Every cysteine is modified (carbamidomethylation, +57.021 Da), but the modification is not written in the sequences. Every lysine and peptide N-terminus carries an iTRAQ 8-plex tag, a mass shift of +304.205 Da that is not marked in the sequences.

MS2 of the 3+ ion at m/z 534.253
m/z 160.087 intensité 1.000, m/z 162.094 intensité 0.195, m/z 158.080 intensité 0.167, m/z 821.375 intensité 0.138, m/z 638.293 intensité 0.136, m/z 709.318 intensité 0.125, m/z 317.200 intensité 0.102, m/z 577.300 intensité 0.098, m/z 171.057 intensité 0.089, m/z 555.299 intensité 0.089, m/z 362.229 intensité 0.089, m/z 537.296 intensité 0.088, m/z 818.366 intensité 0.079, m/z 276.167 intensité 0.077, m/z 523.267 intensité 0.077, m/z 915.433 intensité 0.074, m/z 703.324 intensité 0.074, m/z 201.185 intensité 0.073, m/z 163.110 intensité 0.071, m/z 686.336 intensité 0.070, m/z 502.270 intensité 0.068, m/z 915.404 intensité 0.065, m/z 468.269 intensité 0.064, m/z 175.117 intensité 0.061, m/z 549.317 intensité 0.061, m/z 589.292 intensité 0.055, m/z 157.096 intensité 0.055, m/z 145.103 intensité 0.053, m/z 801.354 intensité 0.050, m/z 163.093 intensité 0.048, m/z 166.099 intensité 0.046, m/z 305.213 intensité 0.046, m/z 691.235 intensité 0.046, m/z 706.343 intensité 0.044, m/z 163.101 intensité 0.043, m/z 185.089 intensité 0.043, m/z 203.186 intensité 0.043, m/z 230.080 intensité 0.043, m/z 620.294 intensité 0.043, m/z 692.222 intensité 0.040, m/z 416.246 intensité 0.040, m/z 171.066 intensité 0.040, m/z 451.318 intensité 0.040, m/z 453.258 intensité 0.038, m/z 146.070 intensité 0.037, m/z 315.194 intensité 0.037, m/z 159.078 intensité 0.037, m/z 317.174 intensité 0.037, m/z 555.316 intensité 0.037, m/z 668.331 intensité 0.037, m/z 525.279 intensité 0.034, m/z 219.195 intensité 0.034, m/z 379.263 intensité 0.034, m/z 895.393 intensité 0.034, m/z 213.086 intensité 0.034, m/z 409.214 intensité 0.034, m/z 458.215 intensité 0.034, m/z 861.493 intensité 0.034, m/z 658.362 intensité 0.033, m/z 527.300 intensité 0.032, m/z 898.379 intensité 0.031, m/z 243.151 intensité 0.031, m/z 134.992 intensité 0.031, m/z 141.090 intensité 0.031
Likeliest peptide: YSMPDNSPETR (prob. 0.99)
Formula: C60[13C]7H105N18[15N]O24S
Theoretical neutral mass: 1599.7506 Da
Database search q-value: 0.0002
Precursor neutral mass: 1599.737 Da
Order not fixed by the main ion series: P8-E9
Labelled peaks: 175.12 [y1], 276.17 [y2], 502.27 [y4], 589.29 [y5], 703.32 [y6], 818.37 [y7], 915.40 [y8], 458.22 [y8^2], 468.27 [b1], 555.32 [b2], 686.34 [b3], 898.38 [y8-NH3], 537.30 [b2-H2O], 668.33 [b3-H2O], 658.36 [a3], 305.21 [cleaved tag]

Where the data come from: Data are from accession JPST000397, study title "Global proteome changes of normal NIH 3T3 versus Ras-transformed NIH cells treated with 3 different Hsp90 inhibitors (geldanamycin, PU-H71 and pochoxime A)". Biological source: Mus musculus. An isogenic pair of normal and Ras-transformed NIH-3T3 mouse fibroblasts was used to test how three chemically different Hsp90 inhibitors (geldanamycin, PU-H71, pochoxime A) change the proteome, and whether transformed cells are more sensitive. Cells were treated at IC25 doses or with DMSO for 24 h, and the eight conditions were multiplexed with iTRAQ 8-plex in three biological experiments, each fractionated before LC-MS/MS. Recorded for this sample: material: cultured fibroblast cells; time: 24 h treatment; medium: DMEM with 10% fetal bovine serum; mixed in run: normal NIH-3T3 and Ras-transformed NIH-3T3 cells treated with vehicle (DMSO), geldanamycin, PU-H71 or pochoxime A. Cleaved with trypsin. Acquisition instrument: TripleTOF 5600.